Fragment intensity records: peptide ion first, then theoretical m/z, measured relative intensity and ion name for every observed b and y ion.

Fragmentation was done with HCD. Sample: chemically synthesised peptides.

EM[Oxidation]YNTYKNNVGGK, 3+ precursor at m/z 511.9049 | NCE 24
147.113 1 y1
204.134 1 y2
261.156 11 y3
277.085 2 b2
358.706 6 y7^2
360.224 4 y4
440.238 10 y8^2
474.267 3 y5
490.762 21 y9^2
547.783 34 y10^2
588.310 10 y6
629.315 100 y11^2
702.832 5 y12^2
716.405 2 y7
879.468 1 y8

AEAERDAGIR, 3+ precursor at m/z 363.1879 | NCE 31
175.119 23 y1
201.087 13 b2
288.203 2 y2
344.198 14 y6^2
345.224 7 y3
408.720 8 y7^2
416.262 18 y4
444.238 100 y8^2
508.760 40 y9^2
531.289 8 y5

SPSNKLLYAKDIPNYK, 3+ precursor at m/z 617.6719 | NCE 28
147.113 57 y1
185.092 43 b2
310.176 29 y2
386.167 7 b4
439.243 43 y7^2
452.250 7 b8^2
474.761 21 y8^2
514.262 14 b5
521.272 100 y4
551.816 14 b10^2
609.330 93 b11^2
612.835 14 y10^2
627.346 21 b6
634.356 43 y5
665.872 21 b12^2
669.377 21 y11^2
733.424 21 y12^2
740.430 36 b7
749.383 86 y6
771.420 29 b14^2
790.446 36 y13^2
833.962 100 y14^2
852.951 14 b15^2
877.478 36 y7
882.488 7 y15^2
903.493 21 b8
948.515 29 y8
974.531 29 b9
1111.578 14 y9

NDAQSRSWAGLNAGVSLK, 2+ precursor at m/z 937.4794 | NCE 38
147.113 100 y1
230.077 51 b2
260.197 50 y2
301.114 47 b3
347.229 84 y3
429.173 7 b4
446.297 10 y4
503.319 33 y5
574.356 17 y6
593.784 7 b11^2
650.805 8 b12^2
672.306 19 b6
686.324 25 b13^2
688.399 9 y7
759.338 10 b7
858.504 7 y9
945.417 27 b8
1016.454 46 b9
1073.476 59 b10
1186.560 49 b11
1300.603 26 b12
1428.661 47 b14

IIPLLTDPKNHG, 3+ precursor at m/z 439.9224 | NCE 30
213.098 9 y2
227.175 23 b2
276.648 100 y5^2
324.228 17 b3
327.141 11 y3
384.685 2 y7^2
441.227 14 y8^2
455.236 9 y4
497.769 12 y9^2
546.296 38 y10^2
552.289 48 y5
667.316 6 y6
768.363 19 y7
881.448 20 y8
994.532 5 y9

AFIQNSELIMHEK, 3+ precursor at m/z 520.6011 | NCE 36
147.113 8 y1
219.113 75 b2
272.631 2 y4^2
276.155 27 y2
329.173 5 y5^2
332.197 6 b3
385.715 4 y6^2
413.214 85 y3
460.255 2 b4
493.752 5 y8^2
544.255 100 y4
550.774 5 y9^2
574.298 3 b5
614.803 5 y10^2
657.339 63 y5
661.330 2 b6
671.345 3 y11^2
770.423 44 y6
899.466 17 y7
986.498 24 y8
1100.541 38 y9
1228.599 4 y10

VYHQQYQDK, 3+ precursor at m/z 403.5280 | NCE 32
147.113 74 y1
262.140 56 y2
263.139 5 b2
390.198 22 y3
400.198 21 b3
473.723 100 y7^2
474.222 55 b7^2
528.257 5 b4
553.262 47 y4
555.254 27 y8^2
681.320 21 y5
809.379 47 y6

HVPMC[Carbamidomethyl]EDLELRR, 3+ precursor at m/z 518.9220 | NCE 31
175.119 5 y1
222.656 1 y3^2
237.135 33 b2
343.719 6 y5^2
401.233 1 y6^2
444.304 2 y3
545.769 2 y8^2
611.289 3 y9^2
659.816 100 y10^2
686.431 3 y5
709.350 6 y11^2